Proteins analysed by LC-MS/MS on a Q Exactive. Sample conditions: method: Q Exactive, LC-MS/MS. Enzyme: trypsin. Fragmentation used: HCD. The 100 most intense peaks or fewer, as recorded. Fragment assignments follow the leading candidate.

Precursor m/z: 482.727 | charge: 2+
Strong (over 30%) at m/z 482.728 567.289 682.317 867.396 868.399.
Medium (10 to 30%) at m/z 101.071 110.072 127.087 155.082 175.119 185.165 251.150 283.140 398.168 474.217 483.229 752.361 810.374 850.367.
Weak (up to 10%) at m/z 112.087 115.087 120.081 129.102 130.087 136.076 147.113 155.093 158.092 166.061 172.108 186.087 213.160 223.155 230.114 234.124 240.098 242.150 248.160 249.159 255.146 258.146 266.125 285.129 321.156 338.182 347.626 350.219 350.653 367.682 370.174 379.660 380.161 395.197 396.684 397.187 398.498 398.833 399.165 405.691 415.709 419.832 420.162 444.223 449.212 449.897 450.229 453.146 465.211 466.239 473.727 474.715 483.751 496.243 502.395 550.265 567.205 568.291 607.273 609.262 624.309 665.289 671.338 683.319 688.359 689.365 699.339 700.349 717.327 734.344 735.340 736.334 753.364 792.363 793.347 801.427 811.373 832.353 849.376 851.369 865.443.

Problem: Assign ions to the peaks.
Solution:
175.119 → y1
338.182 → y2
466.239 → y3
567.289 → y4
682.317 → y5
810.374 → y6
405.691 → y6^2
867.396 → y7
155.082 → b2
283.140 → b3
398.168 → b4
158.092 → y1-NH3
321.156 → y2-NH3
449.212 → y3-NH3
550.265 → y4-NH3
665.289 → y5-NH3
792.363 → y6-H2O
793.347 → y6-NH3
396.684 → y6-H2O^2
850.367 → y7-NH3
609.262 → b6-H2O
127.087 → a2
255.146 → a3
370.174 → a4
473.727 → precursor-H2O^2
474.217 → precursor-NH3^2
482.728 → precursor^2
186.087 → int GQ
230.114 → int TQ
101.071 → imm(Q)
112.087 → imm(R-NH3)
136.076 → imm(Y)
397.187 → y6-H2O^2 M+1
474.715 → precursor-NH3^2 M+1
483.229 → precursor^2 M+1
568.291 → y4 M+1
683.319 → y5 M+1
811.373 → y6 M+1
851.369 → y7-NH3 M+1
868.399 → y7 M+1

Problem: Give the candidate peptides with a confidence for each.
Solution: PGQDTQYR (0.99)

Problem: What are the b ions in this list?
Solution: b2, b3 and b4.

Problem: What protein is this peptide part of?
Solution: Dimethylglycine dehydrogenase, mitochondrial (DMGDH, Q9UI17), residues 499 to 506.